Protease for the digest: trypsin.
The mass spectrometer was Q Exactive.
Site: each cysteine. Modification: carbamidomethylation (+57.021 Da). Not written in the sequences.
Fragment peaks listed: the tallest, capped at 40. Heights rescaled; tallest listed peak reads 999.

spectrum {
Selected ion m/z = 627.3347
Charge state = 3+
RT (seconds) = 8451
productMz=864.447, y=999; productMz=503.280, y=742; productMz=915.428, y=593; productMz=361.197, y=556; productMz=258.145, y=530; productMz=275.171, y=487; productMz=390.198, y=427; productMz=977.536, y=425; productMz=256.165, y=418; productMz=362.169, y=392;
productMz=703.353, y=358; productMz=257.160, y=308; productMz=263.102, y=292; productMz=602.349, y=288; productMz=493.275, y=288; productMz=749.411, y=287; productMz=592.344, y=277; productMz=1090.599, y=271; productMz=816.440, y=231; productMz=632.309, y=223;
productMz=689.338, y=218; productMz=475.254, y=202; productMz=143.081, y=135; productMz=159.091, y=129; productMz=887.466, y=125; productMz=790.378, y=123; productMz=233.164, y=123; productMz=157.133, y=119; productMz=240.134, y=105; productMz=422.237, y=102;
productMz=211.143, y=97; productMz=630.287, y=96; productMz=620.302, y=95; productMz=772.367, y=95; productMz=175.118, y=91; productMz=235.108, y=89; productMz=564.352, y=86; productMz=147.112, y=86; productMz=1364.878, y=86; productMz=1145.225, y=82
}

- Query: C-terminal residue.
  The residue is lysine (K).

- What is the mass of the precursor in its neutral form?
  Taking the proton mass 1.00728 off the m/z and then multiplying by 3 gives 1878.982 Da.

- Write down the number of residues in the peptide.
  Residue count: 18.

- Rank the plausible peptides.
  #1 AALAGGTTM[Oxidation]IIDFVLDQK [confident, 99%]

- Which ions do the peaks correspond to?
  143.08 [b2], 147.11 [y1], 235.11 [int. DF-CO], 256.17 [b3], 257.16 [y2-H2O], 258.15 [y2-NH3], 263.10 [int. DF], 275.17 [y2], 362.17 [int. DFV], 390.20 [y3], 475.25 [int. TM[Oxidation]II], 503.28 [y4], 602.35 [y5], 749.41 [y6], 772.37 [b9-H2O], 790.38 [b9], 864.45 [y7], 977.54 [y8], 1090.60 [y9]

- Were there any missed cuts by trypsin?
  None present.

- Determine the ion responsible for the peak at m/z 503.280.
  The peak at m/z 503.280 is assigned to y4, which represents the last 4 residues (LDQK), charge 1+.

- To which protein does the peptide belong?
  dihydropyrimidinase (MEDL_51072, A0A8S3U593), residues 139 to 156.